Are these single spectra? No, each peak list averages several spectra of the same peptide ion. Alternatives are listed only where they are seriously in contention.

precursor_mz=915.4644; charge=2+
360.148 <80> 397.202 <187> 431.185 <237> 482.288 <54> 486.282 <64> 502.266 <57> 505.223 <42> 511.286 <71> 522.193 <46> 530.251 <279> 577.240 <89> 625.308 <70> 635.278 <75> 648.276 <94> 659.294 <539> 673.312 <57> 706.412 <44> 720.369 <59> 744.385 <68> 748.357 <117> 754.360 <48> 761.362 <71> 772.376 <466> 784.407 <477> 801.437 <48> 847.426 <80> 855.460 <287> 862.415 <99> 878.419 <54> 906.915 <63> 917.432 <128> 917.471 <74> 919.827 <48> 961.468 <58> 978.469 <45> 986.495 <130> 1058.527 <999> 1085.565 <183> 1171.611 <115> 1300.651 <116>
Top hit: DFPAVEIPVTLAC[+57.0215]AGNR
Conf.: firm
Mods: carbamidomethylation on C13 | Matched intensity: 70%
Assignments: y10 at 1058.527 | b6 at 659.294 | y15^2 at 784.407 | b7 at 772.376 | b5 at 530.251 | b4 at 431.185 | int. PAVE at 397.202 | y12 at 1300.651 | y11 at 1171.611 | y8 at 862.415 | y6 at 648.276 | y5 at 577.240 | b3 at 360.148 | y7 at 761.362 | a7 at 744.385 | y9 at 961.468 | a5 at 502.266 | int. PVTLA at 482.288 | b7-H2O at 754.360

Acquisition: Origin (species): Zea mays. Method used for fragmentation: CID.